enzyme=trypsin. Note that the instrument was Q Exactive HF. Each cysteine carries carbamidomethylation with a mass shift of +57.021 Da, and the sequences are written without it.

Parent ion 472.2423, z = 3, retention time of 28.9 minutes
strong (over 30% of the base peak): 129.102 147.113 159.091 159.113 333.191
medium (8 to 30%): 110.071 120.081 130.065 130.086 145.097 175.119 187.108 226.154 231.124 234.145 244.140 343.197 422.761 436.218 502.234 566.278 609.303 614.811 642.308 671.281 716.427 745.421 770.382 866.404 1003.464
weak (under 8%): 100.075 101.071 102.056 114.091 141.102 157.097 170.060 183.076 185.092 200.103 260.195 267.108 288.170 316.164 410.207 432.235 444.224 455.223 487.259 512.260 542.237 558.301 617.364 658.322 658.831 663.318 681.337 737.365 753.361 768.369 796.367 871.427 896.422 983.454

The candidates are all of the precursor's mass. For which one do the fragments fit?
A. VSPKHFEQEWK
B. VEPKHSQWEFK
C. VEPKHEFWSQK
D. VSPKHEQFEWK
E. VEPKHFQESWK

It's D: VSPKHEQFEWK.

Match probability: 0.99
Ion assignments: 101.07 imm. Q | 102.06 imm. E | 110.07 imm. H | 120.08 imm. F | 129.10 y1-18 | 130.09 y1-17 | 147.11 y1 | 157.10 SP-28 internal | 159.09 imm. W | 159.11 a2 | 185.09 SP internal | 187.11 b2 | 226.15 PK internal | 267.11 HE internal | 316.16 y2-17 | 333.19 y2 | 410.21 y9^3+ | 444.22 y3-18 | 502.23 y7^2+ | 542.24 HEQF internal | 566.28 y8^2+ | 609.30 y4 | 614.81 y9^2+ | 658.32 y10^2+ | 737.37 y5 | 866.40 y6 | 1003.46 y7